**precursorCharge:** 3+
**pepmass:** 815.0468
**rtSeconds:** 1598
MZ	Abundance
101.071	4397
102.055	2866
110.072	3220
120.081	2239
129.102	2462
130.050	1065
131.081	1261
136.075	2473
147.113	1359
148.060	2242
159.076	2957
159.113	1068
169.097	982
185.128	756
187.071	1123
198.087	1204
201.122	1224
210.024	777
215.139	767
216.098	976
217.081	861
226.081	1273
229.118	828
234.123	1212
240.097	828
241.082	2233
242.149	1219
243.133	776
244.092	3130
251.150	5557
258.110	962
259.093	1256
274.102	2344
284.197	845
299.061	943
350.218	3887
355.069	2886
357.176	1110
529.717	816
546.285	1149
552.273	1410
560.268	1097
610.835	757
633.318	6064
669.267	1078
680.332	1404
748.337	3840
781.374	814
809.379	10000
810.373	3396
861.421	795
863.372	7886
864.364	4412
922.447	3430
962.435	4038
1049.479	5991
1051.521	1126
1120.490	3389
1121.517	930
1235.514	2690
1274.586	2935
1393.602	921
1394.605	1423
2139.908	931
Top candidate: IHVSDQELQSAN[Deamidated]ASVDDSRLEE [0.98]
Mods: deamidation on N12; Measured neutral mass: 2442.119 Da; Order not fixed by the main ion series: I1-H2, S4-D5, S10-N12, R19-E21
Fragment ions:
- 101.07: immonium Q
- 102.06: immonium E
- 110.07: immonium H
- 130.05: y1-H2O
- 131.08: internal-SA-CO
- 148.06: y1
- 159.08: internal-SA
- 187.07: internal-AN[Deamidated]
- 198.09: internal-QS-H2O
- 215.14: internal-EL-CO
- 216.10: internal-QS
- 242.15: internal-LQ
- 243.13: internal-EL
- 244.09: internal-DQ
- 251.15: b2
- 259.09: y2-H2O
- 274.10: internal-SAN[Deamidated]
- 350.22: b3
- 546.29: y4
- 552.27: b5
- 560.27: b10-H2O++
- 633.32: y5
- 680.33: b6
- 748.34: y6
- 809.38: b7
- 863.37: y7
- 922.45: b8
- 962.44: y8
- 1049.48: y9
- 1120.49: y10
- 1393.60: y13
- 1394.61: y13 13C

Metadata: The biological material was derived from Homo sapiens. Experimental condition: run type: fraction series; material: post-mortem brain tissue; clinical group: dementia; fraction: ERLIC fraction 18. Fragmentation type: HCD.